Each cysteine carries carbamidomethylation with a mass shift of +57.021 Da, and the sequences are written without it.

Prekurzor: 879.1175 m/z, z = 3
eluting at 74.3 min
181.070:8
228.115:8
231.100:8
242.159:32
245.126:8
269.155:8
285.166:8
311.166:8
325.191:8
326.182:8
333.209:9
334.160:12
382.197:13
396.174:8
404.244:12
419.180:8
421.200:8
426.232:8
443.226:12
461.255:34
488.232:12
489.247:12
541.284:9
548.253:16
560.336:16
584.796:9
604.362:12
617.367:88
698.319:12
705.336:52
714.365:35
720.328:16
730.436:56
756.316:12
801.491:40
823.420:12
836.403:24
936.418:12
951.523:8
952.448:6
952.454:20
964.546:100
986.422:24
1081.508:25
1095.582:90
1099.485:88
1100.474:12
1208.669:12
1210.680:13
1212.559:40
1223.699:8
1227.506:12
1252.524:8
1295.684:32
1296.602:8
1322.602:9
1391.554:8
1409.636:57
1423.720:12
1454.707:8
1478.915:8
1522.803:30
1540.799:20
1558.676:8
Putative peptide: LPSFSSSYTELQSIMYALGVGASVK
Confidence: near certain, 99%
Not ruled out: -
Molecular formula: C119H187N27O38S
Precursor error: +2.1 ppm
Explained intensity: 49%
Taxon: Mus musculus
Neutral mass: 2634.331 Da
Residues whose order the peaks leave open: L1-E10, V20-G21, S23-K25
Peaks accounted for: 333.209 [y3], 404.244 [y4], 560.336 [y6], 617.367 [y7], 730.436 [y8], 801.491 [y9], 952.448 [b9-H2O], 964.546 [y10], 1095.582 [y11], 1099.485 [b10], 1208.669 [y12], 1212.559 [b11], 1295.684 [y13], 1322.602 [b12-H2O], 1409.636 [b13-H2O]

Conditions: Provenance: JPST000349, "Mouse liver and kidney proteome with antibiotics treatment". Sample source (organism): Mus musculus. The protease here was trypsin. Tandem mass spectra were obtained on TripleTOF 5600.